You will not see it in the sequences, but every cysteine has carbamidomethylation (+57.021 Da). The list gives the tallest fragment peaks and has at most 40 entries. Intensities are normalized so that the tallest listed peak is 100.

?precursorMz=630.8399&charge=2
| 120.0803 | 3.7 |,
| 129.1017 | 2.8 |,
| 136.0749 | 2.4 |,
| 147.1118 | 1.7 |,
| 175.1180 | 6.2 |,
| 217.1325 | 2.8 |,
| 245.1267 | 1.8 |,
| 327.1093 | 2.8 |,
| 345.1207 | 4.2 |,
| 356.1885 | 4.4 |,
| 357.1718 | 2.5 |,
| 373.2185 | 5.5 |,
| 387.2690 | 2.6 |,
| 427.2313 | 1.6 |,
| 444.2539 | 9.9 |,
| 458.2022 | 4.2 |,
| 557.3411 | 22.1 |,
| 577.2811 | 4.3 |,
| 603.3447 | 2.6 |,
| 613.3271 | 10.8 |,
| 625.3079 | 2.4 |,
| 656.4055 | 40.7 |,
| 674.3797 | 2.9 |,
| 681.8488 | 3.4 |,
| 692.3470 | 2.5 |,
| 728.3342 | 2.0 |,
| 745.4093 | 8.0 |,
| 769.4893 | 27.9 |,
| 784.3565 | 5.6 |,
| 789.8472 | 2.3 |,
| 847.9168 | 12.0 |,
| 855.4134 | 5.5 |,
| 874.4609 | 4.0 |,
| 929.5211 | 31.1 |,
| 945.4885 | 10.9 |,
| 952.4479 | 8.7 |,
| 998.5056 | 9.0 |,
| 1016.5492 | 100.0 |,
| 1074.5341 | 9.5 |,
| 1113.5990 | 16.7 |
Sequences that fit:
- FPSCIVLAPTR (0.99)
Mods: only the fixed ones
Chemical formula: C57H93N15O15S
Calculated mass: 1259.6696 Da
Error: -3.5 ppm
Protein match: RNA helicase (PPAR00522_LOCUS5932, A0A7S0UVH6)
Position in protein: 172-182
Neutral mass: 1259.665 Da
Stretches of unproven order: P9-T10
Marked peaks:
| 120.0803 | 3.7 | (imm. F),
| 129.1017 | 2.8 | (?),
| 136.0749 | 2.4 | (?),
| 147.1118 | 1.7 | (?),
| 175.1180 | 6.2 | (y(1)),
| 217.1325 | 2.8 | (a(2)),
| 245.1267 | 1.8 | (b(2)),
| 327.1093 | 2.8 | (PSC-H2O internal),
| 345.1207 | 4.2 | (PSC internal),
| 356.1885 | 4.4 | (y(3)-NH3),
| 357.1718 | 2.5 | (?),
| 373.2185 | 5.5 | (y(3)),
| 387.2690 | 2.6 | (?),
| 427.2313 | 1.6 | (y(4)-NH3),
| 444.2539 | 9.9 | (y(4)),
| 458.2022 | 4.2 | (PSCI internal),
| 557.3411 | 22.1 | (y(5)),
| 577.2811 | 4.3 | (?),
| 603.3447 | 2.6 | (?),
| 613.3271 | 10.8 | (?),
| 625.3079 | 2.4 | (?),
| 656.4055 | 40.7 | (y(6)),
| 674.3797 | 2.9 | (?),
| 681.8488 | 3.4 | (?),
| 692.3470 | 2.5 | (?),
| 728.3342 | 2.0 | (?),
| 745.4093 | 8.0 | (?),
| 769.4893 | 27.9 | (y(7)),
| 784.3565 | 5.6 | (?),
| 789.8472 | 2.3 | (?),
| 847.9168 | 12.0 | (?),
| 855.4134 | 5.5 | (?),
| 874.4609 | 4.0 | (?),
| 929.5211 | 31.1 | (y(8)),
| 945.4885 | 10.9 | (?),
| 952.4479 | 8.7 | (?),
| 998.5056 | 9.0 | (?),
| 1016.5492 | 100.0 | (y(9)),
| 1074.5341 | 9.5 | (?),
| 1113.5990 | 16.7 | (y(10))

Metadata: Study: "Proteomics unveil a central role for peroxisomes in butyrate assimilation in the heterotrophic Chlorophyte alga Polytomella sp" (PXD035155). This sample is of Polytomella sp. SAG 198.80 origin. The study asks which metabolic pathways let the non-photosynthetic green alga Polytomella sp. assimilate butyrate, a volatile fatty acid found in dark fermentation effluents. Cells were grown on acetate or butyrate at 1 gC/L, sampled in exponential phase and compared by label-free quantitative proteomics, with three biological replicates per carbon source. Sample details: strain: SAG 198.80; material: cells; medium: HAP medium with acetate (1 gC/L); time: exponential growth phase. Digestion: trypsin. Acquired on Q Exactive HF.